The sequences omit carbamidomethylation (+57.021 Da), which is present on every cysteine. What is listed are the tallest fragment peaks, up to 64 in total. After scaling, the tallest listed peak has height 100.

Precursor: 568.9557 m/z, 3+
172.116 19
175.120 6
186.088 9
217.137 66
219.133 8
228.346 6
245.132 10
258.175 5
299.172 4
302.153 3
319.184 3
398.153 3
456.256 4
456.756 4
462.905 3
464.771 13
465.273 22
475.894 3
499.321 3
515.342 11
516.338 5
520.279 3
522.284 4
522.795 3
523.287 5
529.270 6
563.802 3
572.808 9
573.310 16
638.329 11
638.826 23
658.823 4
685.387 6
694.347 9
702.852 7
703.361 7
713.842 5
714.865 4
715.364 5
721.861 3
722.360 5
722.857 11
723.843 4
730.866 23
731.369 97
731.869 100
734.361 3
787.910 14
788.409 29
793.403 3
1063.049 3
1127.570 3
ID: MLGQMTDQVADLRAR
Reliability: almost certain
Explained intensity: 29%
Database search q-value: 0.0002
Source protein: Vinculin (Vcl, Q64727)
What each peak is:
mz,ion
175.120,y1 +R
515.342,y4 +LRA
258.175,y4(2+)
464.771,y8(2+)
522.284,y9(2+) +D
572.808,y10(2+) +T
638.329,y11(2+) +M
730.866,y13(2+) +GQ
245.132,b2 +ML
302.153,b3 +G
456.256,y8-17(2+)
563.802,y10-18(2+)
721.861,y13-18(2+)
722.360,y13-17(2+)
217.137,a2
299.172,int LGQ
456.756,y8-17(2+) iso1

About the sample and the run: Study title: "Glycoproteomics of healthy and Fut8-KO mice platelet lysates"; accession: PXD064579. organism=Mus musculus. The study checks by N-glycoproteomics whether knocking out Fut8, the enzyme that adds core fucose, removes core fucosylation from mouse platelet proteins. Platelet lysates from healthy wild-type mice (n = 3) and Fut8 knockout mice (n = 3) were compared. Recorded for this sample: material: platelet lysate; extract: HILIC glycopeptide enrichment of tryptic peptides. The protease here was trypsin. Fragmentation was carried out by HCD, with Orbitrap Exploris 480 as the instrument.